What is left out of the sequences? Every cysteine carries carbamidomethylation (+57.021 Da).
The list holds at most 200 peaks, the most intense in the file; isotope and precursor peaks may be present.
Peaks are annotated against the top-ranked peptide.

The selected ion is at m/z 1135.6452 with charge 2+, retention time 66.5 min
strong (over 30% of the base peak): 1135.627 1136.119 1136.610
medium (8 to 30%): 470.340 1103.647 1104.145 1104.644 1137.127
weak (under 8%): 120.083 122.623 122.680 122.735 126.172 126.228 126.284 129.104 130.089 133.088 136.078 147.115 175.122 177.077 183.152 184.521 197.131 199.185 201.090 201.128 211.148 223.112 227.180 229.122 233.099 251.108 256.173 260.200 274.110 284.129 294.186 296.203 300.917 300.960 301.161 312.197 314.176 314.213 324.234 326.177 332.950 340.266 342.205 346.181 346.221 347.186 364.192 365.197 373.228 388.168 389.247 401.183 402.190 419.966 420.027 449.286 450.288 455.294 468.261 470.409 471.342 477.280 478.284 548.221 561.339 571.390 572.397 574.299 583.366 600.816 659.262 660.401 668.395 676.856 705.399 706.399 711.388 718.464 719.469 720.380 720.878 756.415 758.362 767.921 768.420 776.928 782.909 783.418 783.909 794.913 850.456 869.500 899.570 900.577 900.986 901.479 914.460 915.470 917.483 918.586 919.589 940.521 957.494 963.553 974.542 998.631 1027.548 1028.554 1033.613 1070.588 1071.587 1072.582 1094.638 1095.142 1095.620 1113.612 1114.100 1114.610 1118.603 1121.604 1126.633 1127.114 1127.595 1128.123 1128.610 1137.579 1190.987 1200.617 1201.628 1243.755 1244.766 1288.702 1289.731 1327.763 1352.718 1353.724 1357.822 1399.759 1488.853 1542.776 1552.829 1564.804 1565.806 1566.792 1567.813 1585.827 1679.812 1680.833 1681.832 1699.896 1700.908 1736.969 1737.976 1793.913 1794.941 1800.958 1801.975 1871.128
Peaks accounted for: 1104.145 is precursor-CH4SO++ iso1; 1103.647 is precursor-CH4SO++; 470.340 is y4; 1104.644 is precursor-CH4SO++ iso2; 346.181 is internal FTP; 401.183 is b3; 1027.548 is b9; 260.200 is y2; 571.390 is y5; 471.342 is y4 iso1; 918.586 is y8; 1028.554 is b9 iso1; 1801.975 is b16 iso1; 347.186 is internal FTP iso1; 1126.633 is precursor-H2O++; 1800.958 is b16; 147.115 is y1; 718.464 is y6; 129.104 is y1-H2O; 1352.718 is b12; 914.460 is b8; 324.234 is internal LPI; 1243.755 is y11; 1353.724 is b12 iso1; 919.589 is y8 iso1; 850.456 is b15++; 1244.766 is y11 iso1; 326.177 is internal PID; 402.190 is b3 iso1; 130.089 is y1-NH3; 1700.908 is b15 iso1; 548.221 is b4; 1699.896 is b15; 120.083 is Imm-F; 1552.829 is b14; 1288.702 is b12-CH4SO; 900.986 is b16++; 294.186 is internal TPI-H2O; 720.380 is b13++; 720.878 is b13++ iso1; 758.362 is b6; 719.469 is y6 iso1; 915.470 is b8 iso1; 1033.613 is y9; 312.197 is internal TPI; 676.856 is b12++; 572.397 is y5 iso1
Ranking:
1) REDM[Oxidation]PIGVLPIDSIFTPILK (good, 90%)
Error: +16.1 ppm; Share of listed intensity explained: 29%; Source protein: DNA-directed RNA polymerase subunit alpha (rpoA, A0A1D2KUK9); Position in protein: 156-175; Taxon: Brochothrix thermosphacta; Observed mass: 2269.276 Da; Order taken from the database: R1-D3, P5-I6, G7-V8, P10-I11, P17-I18
Apparently also in the isolation window: YSLIIDPGEDYETIVATIEK (2+, m/z 1135.09): 251.108 is b2; 364.192 is b3; 389.247 is y3; 477.280 is b4; 660.401 is y6; 1564.804 is y14

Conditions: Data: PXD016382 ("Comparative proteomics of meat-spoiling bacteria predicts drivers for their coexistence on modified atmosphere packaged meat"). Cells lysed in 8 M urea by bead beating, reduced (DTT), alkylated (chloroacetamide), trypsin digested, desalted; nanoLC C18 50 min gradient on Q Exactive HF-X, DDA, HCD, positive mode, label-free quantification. Experimental condition: material: bacterial cells; medium: meat simulation medium; time: exponential growth phase. Protein cleavage by trypsin. MS instrument: Q Exactive HF-X | fragmentation: HCD.